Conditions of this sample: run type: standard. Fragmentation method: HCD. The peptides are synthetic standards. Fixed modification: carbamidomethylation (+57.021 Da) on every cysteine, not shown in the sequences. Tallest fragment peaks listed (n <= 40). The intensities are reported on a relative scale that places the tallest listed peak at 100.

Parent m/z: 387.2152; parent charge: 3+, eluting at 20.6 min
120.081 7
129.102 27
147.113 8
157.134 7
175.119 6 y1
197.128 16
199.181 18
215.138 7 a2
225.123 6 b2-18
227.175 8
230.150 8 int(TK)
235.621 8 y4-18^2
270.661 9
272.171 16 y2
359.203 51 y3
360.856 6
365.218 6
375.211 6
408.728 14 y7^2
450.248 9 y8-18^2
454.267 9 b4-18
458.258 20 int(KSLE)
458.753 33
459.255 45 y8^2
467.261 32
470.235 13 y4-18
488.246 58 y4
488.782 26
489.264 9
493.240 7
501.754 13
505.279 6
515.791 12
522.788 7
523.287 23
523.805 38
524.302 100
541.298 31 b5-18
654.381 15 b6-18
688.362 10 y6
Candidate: ELTKSLESPR (0.99)
Modifications: none; Matched intensity: 44%; Bonds covered: 7 of 9; Stretches of unproven order: E1-L2, S5-L6